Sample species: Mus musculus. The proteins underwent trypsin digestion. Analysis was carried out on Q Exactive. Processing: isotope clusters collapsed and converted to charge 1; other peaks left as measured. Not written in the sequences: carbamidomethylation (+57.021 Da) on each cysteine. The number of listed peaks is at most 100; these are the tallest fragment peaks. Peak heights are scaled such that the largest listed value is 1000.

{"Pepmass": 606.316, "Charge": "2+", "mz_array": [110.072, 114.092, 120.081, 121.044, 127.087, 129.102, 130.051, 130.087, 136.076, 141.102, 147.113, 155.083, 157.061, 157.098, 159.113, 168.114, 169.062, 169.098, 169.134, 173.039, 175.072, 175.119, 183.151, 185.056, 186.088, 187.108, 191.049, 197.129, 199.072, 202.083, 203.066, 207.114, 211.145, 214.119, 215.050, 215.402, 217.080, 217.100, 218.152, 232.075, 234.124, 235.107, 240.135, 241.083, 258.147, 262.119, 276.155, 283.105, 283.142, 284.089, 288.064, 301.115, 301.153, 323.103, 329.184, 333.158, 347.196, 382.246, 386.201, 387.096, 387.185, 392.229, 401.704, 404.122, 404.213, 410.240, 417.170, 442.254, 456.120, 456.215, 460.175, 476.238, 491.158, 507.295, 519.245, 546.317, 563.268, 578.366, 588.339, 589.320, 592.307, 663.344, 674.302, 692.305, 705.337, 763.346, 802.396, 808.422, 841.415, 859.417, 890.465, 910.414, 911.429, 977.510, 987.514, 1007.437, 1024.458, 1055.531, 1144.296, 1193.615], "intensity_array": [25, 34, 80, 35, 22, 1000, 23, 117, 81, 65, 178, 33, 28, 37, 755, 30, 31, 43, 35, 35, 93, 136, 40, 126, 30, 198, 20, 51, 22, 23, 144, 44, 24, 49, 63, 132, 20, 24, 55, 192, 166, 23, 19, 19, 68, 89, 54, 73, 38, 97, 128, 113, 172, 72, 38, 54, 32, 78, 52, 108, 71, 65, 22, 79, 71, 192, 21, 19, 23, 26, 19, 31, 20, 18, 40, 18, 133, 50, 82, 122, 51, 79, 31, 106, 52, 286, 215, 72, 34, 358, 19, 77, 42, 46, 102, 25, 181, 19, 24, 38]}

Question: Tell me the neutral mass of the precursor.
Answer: Take the m/z, subtract 1.00728, multiply what remains by 2, and you get 1210.617 Da.

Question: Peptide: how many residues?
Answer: It has 11 residues.

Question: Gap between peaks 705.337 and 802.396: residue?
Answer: It works out to 97.059, which fits proline (P) (residue mass 97.053).

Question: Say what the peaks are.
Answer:
| m/z | ion |
|---|---|
| 147.11 | y1 |
| 276.16 | y2 |
| 404.21 | y3 |
| 519.25 | y4 |
| 705.34 | y6 |
| 802.40 | y7 |
| 401.70 | y7²⁺ |
| 859.42 | y8 |
| 987.51 | y9 |
| 410.24 | b4 |
| 507.30 | b5 |
| 347.20 | b7²⁺ |
| 808.42 | b8 |
| 129.10 | y1-H2O |
| 130.09 | y1-NH3 |
| 258.15 | y2-H2O |
| 386.20 | y3-H2O |
| 387.19 | y3-NH3 |
| 841.42 | y8-H2O |
| 207.11 | b2-H2O |
| 392.23 | b4-H2O |
| 197.13 | a2 |
| 382.25 | a4 |

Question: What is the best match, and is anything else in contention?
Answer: [Gln->pyro-Glu]-QLKGPVSDQEK
Reliability: 0.99

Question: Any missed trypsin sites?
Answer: 1; cleavage was missed after K3.

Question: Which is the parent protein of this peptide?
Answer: Diazepam-binding inhibitor-like 5 (Dbil5, O09035), residues 15 to 25.

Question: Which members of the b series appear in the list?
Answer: b4, b5, b7 and b8.